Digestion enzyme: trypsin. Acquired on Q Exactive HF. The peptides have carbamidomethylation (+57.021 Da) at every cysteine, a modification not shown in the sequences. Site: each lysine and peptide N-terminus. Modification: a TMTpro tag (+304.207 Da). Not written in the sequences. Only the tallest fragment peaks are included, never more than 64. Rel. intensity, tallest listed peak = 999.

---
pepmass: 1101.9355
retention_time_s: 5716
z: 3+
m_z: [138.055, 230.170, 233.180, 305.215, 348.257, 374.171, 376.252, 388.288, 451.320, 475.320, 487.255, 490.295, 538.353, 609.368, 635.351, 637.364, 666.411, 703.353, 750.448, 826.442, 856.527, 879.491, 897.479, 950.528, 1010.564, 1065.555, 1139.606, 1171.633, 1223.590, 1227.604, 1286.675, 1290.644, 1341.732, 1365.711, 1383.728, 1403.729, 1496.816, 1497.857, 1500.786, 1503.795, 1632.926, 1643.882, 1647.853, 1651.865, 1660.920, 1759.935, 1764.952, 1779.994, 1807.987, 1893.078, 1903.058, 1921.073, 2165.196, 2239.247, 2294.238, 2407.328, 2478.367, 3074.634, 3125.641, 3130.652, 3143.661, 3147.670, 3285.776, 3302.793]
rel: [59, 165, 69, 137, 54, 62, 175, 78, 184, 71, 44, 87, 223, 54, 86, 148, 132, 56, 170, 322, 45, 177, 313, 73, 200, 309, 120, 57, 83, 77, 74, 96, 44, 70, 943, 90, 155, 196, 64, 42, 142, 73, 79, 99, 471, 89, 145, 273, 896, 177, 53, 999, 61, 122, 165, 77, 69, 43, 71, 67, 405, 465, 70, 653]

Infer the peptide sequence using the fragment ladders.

Neutral precursor mass: 3302.785 Da, from m/z 1101.9355 at charge 3+.

Reading from the C-terminal end, the y series starts at water plus a proton (19.018):
y1 451.320: +432.302 = K(+304.21)
y2 538.353: +87.033 = S
y3 666.411: +128.058 = Q
y4 826.442: +160.031 = C(+57.02)
y5 897.479: +71.037 = A
y6 1010.564: +113.085 = L/I
y7 1139.606: +129.042 = E
y8 1286.675: +147.069 = F
y9 1383.728: +97.053 = P
y10 1496.816: +113.088 = L/I
y11 1643.882: +147.066 = F
y13 2239.247: +595.365 = a gap, perhaps K(+304.21) + Y
Mass difference, last y ion to MH+: 1064.54 = a gap of unknown composition

Take a proton (1.007) as the start and read the b series from the N-terminus:
b1 376.252: +375.245 = A with the terminal +304.21
b2 490.295: +114.043 = N
b3 637.364: +147.069 = F
b4 750.448: +113.084 = L/I
b5 879.491: +129.043 = E
b6 950.528: +71.037 = A
b7 1065.555: +115.027 = D
b8 1497.857: +432.302 = K(+304.21)
b9 1660.920: +163.063 = Y
b10 1807.987: +147.067 = F
b11 1921.073: +113.086 = L/I
b13 2165.196: +244.123 = a gap, perhaps F + P, or L/I + M
b14 2294.238: +129.042 = E
b15 2407.328: +113.090 = L/I
b16 2478.367: +71.039 = A

We match the spectrum to ANFIEADKYFLPFELACQSK, calculated mass 3302.783 Da. The ladders do not distinguish L from I.

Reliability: firm
Ions assigned: 305.215 tag ion; 348.257 a1; 374.171 int(PFE); 376.252 b1; 451.320 y1; 487.255 int(LPFE); 490.295 b2; 538.353 y2; 609.368 a3; 637.364 b3; 666.411 y3; 750.448 b4; 826.442 y4; 856.527 int(KYFL); 879.491 b5; 897.479 y5; 950.528 b6; 1010.564 y6; 1065.555 b7; 1139.606 y7; 1286.675 y8; 1365.711 y9-H2O; 1383.728 y9; 1496.816 y10; 1497.857 b8; 1632.926 a9; 1643.882 y11; 1660.920 b9; 1779.994 a10; 1807.987 b10; 1893.078 a11; 1903.058 b11-H2O; 1921.073 b11; 2165.196 b13; 2239.247 y13; 2294.238 b14; 2407.328 b15; 2478.367 b16